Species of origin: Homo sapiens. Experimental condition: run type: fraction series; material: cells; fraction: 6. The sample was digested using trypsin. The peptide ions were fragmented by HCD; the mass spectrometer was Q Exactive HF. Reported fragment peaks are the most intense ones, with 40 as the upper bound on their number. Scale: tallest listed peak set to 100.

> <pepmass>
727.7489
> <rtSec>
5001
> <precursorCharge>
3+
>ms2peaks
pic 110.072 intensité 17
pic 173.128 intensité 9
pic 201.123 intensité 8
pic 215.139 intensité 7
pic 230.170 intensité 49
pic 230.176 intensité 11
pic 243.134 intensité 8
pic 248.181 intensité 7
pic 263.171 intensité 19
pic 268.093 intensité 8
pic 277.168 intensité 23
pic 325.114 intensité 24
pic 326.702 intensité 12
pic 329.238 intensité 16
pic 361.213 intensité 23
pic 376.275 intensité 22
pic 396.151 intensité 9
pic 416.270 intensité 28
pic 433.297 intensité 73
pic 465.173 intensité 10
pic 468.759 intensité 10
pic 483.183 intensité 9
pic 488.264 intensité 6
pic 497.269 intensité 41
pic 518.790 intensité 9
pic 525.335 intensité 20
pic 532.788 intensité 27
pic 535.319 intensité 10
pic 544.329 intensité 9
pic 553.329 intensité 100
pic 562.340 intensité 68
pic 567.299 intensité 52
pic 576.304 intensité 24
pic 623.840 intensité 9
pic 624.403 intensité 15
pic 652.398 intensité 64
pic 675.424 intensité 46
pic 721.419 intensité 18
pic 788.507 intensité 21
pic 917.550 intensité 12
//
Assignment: (+229.16)-VSHVS(-18.01)TGGGASLELLEGK(+229.16)
Conf.: 90%
Lower-ranked matches: nothing close
Calculated mass: 2180.2207 Da; Error: +1.9 ppm; Precursor neutral mass: 2180.225 Da; Stretches of unproven order: T6-G8
Peak labels: 110.072 is imm(H) | 173.128 is internal-SL-CO | 201.123 is internal-SL | 215.139 is internal-LE-CO | 230.170 is tag ion | 243.134 is internal-LE | 277.168 is b_3^2+ | 326.702 is b_4^2+ | 329.238 is b_1 | 361.213 is b_5^2+ | 376.275 is y_1 | 416.270 is b_2 | 433.297 is y_2 | 468.759 is b_8^2+ | 488.264 is b_9-H2O^2+ | 497.269 is b_9^2+ | 525.335 is a_3 | 532.788 is b_10^2+ | 535.319 is b_3-H2O | 544.329 is y_3-H2O | 553.329 is b_3 | 562.340 is y_3 | 567.299 is b_11-H2O^2+ | 576.304 is b_11^2+ | 623.840 is b_12-H2O^2+ | 624.403 is a_4 | 652.398 is b_4 | 675.424 is y_4 | 721.419 is b_5 | 788.507 is y_5 | 917.550 is y_6